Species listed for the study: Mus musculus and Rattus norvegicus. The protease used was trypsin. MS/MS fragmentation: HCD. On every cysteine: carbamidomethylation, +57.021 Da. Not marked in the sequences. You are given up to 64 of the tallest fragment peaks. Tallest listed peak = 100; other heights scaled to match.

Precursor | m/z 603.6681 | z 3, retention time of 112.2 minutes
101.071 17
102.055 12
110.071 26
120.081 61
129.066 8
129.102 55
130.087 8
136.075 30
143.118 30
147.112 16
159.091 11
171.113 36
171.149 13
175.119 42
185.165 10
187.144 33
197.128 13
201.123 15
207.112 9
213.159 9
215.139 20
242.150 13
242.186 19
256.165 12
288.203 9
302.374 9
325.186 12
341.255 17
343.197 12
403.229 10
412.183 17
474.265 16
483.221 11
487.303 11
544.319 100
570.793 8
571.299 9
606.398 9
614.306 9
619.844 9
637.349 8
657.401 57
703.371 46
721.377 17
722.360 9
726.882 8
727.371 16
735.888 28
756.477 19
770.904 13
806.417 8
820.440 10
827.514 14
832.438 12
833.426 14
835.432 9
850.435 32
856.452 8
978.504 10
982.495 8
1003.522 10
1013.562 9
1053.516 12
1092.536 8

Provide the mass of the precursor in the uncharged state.
The value is 1807.982 Da, the product of (m/z − 1.00728) and 3.

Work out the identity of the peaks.
y1 175.119
y2 288.203
y4 487.303
y5 544.319
y6 657.401
y7 756.477
y8 827.514
y10 1013.562
y13^2 619.844
b2 129.066
b3 242.150
b4 343.197
b6 571.299
b11 982.495
b12 1053.516
y17-NH3^2 832.438
b4-H2O 325.186
b10-H2O 835.432
a2 101.071
internal PGAGE 412.183
internal PGAGEA 483.221
E immonium 102.055

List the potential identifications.
GALTLDPGAGEAVLGAQLR
Estimated probability: 99%
Likely interfering peptide: LKVPPAINQFTQALDR (3+, m/z 604.34): b2 242.186, b3 341.255, y3 403.229, y4 474.265, b6 606.398, y6 703.371, y7 850.435, y8 978.504, y9 1092.536